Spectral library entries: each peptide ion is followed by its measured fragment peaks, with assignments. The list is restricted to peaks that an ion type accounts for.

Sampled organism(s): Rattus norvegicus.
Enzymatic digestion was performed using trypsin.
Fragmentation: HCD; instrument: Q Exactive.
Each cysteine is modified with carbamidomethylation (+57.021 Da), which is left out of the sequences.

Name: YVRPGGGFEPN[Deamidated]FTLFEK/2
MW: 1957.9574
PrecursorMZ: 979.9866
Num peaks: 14
147.113 59 y1
258.146 33 y2-H2O
276.155 25 y2
419.240 27 b3
423.225 49 y3
536.309 17 y4
637.356 25 y5
963.465 100 b9
996.503 36 y8
1175.544 84 b11
1423.665 23 b13
1508.744 20 a14
1536.745 24 b14
1683.837 22 b15
P(correct): 99%

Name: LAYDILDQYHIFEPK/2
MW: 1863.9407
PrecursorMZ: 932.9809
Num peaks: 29
147.113 29 y1
157.133 26 a2
185.129 50 b2
199.181 11 IL-CO internal
201.123 26 DI-CO internal
226.155 18 y2-H2O
227.175 13 IL internal
229.119 11 DI internal
235.109 14 AY internal
244.093 16 DQ internal
244.166 100 y2
279.098 20 YD internal
350.134 24 AYD internal
355.196 16 y3-H2O
373.210 9 y3
392.183 13 YDI internal
463.218 72 b4
520.275 21 y4
548.308 23 a5
576.303 13 b5
633.353 21 y5
770.406 27 y6
1044.516 10 y8-NH3
1061.532 22 y8
1176.574 63 y9
1232.571 13 b10
1289.655 79 y10
1517.749 19 y12
1621.771 18 b13
P(correct): 99%